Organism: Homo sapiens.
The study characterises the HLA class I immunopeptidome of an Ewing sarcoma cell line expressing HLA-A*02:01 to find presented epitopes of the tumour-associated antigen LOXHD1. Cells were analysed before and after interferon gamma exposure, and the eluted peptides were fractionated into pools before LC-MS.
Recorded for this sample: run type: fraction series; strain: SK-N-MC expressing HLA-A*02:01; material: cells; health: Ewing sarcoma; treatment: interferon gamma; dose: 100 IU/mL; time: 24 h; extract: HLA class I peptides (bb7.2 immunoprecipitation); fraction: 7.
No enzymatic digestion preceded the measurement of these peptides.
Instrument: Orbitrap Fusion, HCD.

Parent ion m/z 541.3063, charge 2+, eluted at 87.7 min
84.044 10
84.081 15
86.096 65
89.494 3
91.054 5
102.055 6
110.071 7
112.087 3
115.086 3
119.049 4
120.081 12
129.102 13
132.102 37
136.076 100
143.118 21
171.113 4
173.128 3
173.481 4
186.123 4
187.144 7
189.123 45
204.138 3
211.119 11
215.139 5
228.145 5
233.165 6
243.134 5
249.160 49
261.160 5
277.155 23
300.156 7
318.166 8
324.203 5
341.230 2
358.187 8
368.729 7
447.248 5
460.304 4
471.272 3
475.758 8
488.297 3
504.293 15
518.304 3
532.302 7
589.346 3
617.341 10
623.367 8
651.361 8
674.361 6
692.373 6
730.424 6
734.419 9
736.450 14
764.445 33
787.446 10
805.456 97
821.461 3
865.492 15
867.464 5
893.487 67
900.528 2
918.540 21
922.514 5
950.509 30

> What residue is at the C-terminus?
It is leucine or isoleucine (L/I).

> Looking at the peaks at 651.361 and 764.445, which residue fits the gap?
A gap of 113.084 fits leucine or isoleucine (L/I), residue mass 113.084.

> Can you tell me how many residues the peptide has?
9 amino acid residues.

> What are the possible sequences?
{"YLARFLEGL": 0.99}

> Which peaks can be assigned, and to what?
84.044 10 imm(E-H2O)
84.081 15 none
86.096 65 imm(L/I)
89.494 3 none
91.054 5 none
102.055 6 imm(E)
110.071 7 none
112.087 3 imm(R-NH3)
115.086 3 none
119.049 4 none
120.081 12 imm(F)
129.102 13 none
132.102 37 y1
136.076 100 imm(Y)
143.118 21 none
171.113 4 y2-H2O
173.128 3 none
173.481 4 none
186.123 4 none
187.144 7 none
189.123 45 y2
204.138 3 none
211.119 11 none
215.139 5 internal LE-CO
228.145 5 internal AR
233.165 6 internal FL-CO
243.134 5 internal LE
249.160 49 a2
261.160 5 internal FL
277.155 23 b2
300.156 7 y3-H2O
318.166 8 y3
324.203 5 none
341.230 2 internal LAR
358.187 8 none
368.729 7 none
447.248 5 b7++
460.304 4 none
471.272 3 none
475.758 8 b8++
488.297 3 internal LARF
504.293 15 b4
518.304 3 none
532.302 7 parent-H2O++
589.346 3 none
617.341 10 none
623.367 8 a5
651.361 8 b5
674.361 6 none
692.373 6 none
730.424 6 none
734.419 9 y6
736.450 14 a6
764.445 33 b6
787.446 10 y7-H2O
805.456 97 y7
821.461 3 none
865.492 15 a7
867.464 5 none
893.487 67 b7
900.528 2 y8-H2O
918.540 21 y8
922.514 5 a8
950.509 30 b8

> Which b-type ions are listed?
b2, b4, b5, b6, b7 and b8.

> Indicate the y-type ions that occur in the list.
y1, y2, y3, y6, y7 and y8.